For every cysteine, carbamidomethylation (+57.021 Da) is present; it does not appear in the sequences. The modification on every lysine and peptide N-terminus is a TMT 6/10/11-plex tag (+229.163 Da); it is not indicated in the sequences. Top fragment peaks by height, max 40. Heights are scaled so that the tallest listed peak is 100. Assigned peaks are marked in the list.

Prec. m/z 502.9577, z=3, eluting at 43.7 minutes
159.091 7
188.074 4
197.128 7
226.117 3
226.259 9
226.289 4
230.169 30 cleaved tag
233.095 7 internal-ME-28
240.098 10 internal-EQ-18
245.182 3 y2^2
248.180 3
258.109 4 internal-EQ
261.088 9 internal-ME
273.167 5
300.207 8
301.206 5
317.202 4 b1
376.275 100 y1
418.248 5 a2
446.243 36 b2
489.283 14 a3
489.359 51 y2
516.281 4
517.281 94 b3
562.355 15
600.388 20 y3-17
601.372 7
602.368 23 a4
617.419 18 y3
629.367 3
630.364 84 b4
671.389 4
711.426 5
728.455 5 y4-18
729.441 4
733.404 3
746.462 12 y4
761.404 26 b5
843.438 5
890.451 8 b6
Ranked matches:
  SEAIMEQLK (confidence 99%)
Modified residues: only the fixed ones; Calculated mass: 1505.8529 Da; Share of listed intensity explained: 84%; Neutral mass: 1505.851 Da; Order taken from the database: none

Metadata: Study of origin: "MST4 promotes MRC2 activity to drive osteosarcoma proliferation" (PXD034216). The sample was taken from Homo sapiens. Conditions of this sample: strain: SaOS-2; material: osteosarcoma cells; tmt mix: MST4 overexpression and empty vector control, three replicates each. The digesting enzyme was trypsin. Fragmentation was carried out by HCD, with Orbitrap Fusion as the instrument.